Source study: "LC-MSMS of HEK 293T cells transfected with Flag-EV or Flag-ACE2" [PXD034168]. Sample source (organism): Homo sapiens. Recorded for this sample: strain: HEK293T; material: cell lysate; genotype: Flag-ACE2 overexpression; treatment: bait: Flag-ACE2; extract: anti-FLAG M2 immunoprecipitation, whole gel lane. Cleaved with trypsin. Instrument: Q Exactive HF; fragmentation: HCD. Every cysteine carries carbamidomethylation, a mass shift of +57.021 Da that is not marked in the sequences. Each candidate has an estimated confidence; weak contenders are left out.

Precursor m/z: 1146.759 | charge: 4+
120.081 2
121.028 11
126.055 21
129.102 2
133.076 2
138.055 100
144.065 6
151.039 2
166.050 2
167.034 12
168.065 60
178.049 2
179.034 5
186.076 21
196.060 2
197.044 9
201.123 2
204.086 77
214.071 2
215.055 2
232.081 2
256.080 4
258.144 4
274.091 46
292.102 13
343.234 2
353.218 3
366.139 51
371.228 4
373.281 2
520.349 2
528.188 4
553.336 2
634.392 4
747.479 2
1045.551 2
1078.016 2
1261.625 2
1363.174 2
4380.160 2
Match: SIGLLSPDFQEDNETEINFLLK, glycosylated (about 2061 Da of glycan, composition uncertain), taking the precursor as the M+1 isotope peak (90%)
Neutral mass: 4583.007 Da
Peak identities:
373.281	y3+
520.349	y4+
634.392	y5+
747.479	y6+
201.123	b2+
258.144	b3+
371.228	b4+
129.102	y1-H2O+
353.218	b4-H2O+
553.336	b6-H2O+
343.234	a4+
138.055	oxonium HexNAc fragment
144.065	oxonium HexNAc fragment
168.065	oxonium HexNAc-2H2O
186.076	oxonium HexNAc-H2O
204.086	oxonium HexNAc
366.139	oxonium HexHexNAc
528.188	oxonium Hex2HexNAc
1261.625	Y0++
1363.174	Y1++
120.081	Imm-F